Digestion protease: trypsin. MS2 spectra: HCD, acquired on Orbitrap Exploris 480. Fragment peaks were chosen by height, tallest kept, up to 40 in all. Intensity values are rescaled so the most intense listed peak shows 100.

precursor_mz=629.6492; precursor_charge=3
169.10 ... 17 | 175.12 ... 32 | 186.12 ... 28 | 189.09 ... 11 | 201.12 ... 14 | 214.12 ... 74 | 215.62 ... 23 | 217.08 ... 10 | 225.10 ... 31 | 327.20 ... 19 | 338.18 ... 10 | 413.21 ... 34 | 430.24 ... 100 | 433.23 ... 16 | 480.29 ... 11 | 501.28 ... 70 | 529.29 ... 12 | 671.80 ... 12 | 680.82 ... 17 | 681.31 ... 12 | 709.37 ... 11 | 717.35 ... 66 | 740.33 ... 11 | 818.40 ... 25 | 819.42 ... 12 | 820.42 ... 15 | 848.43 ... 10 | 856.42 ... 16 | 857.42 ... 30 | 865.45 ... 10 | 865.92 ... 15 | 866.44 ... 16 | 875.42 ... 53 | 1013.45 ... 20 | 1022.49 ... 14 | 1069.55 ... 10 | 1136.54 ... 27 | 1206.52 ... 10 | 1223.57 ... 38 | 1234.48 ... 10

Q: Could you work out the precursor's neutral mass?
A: 1885.926 Da; that is (m/z − 1.00728) times 3.

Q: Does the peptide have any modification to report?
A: Yes. Reportable: carbamidomethylation on the N-terminus.

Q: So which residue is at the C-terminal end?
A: The residue is arginine (R).

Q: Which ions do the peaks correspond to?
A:
175.12,y1
430.24,y4
215.62,y4(2+)
501.28,y5
717.35,y7
818.40,y8
875.42,y9
1022.49,y10
1136.54,y11
1223.57,y12
680.82,y13(2+)
865.92,y17(2+)
214.12,b2
327.20,b3
865.45,b8
433.23,b8(2+)
1069.55,b10
413.21,y4-NH3
857.42,y9-H2O
848.43,b8-NH3
186.12,a2
169.10,int AP
189.09,int TS
201.12,int LS
217.08,int SE
225.10,int SH
338.18,int LSH

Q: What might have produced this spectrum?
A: (+57.02)-VGLLSHSNFGTSEAPSAR
Estimated confidence: 85%
Not ruled out: none close

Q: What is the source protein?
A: Fused malic enzyme oxidoreductase phosphotransacetylase (maeB1, Q1LIV8), residues 732 to 749.

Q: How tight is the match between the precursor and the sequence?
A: From the calculated m/z, 629.6500, an error of -1.3 ppm follows.

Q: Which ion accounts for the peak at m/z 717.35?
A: The peak at m/z 717.35 comes from y7, that is, the last 7 residues (SEAPSAR), charge 1+.